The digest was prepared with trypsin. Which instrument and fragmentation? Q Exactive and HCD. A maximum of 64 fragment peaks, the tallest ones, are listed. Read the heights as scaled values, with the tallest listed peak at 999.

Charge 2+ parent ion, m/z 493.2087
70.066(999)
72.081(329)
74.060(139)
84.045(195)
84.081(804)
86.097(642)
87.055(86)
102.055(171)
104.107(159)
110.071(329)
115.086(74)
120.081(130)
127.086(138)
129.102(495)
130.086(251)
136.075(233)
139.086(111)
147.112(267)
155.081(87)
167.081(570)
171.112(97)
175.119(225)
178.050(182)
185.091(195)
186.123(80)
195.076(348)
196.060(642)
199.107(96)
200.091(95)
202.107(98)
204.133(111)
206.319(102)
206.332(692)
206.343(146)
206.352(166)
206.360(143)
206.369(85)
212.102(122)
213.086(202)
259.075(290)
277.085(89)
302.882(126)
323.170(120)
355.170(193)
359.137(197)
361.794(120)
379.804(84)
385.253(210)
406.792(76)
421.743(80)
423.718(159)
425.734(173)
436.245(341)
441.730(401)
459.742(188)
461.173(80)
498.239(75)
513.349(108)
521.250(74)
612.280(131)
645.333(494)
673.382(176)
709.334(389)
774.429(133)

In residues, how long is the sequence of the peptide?
The peptide has 8 residues.

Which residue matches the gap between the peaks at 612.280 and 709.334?
A difference of 97.054 is observed; it matches proline (P), residue mass 97.053.

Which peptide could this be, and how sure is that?
EM[+15.9949]PNM[+15.9949]FGK [0.99]

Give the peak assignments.
ion	m/z
Imm-P	70.066
Imm-E-18	84.045
Imm-K-17	84.081
Imm-N	87.055
a1	102.055
Imm-F	120.081
y1-18	129.102
y1-17	130.086
y1	147.112
y2-18	186.123
y2	204.133
b2-64	213.086
b2-18	259.075
b2	277.085
y6-64^2	323.170
y6^2	355.170
M[+15.9949]PN internal	359.137
y4	498.239
y5	612.280
y6-64	645.333
y6	709.334

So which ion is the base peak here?
The ion observed at m/z 70.066 is Imm-P. It represents the immonium ion of proline.

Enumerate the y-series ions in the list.
y1, y2, y4, y5 and y6.

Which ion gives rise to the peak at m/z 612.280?
The annotation at m/z 612.280 is y5, which stands for the last 5 residues (NMFGK), charge 1+.

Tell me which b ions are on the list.
b2.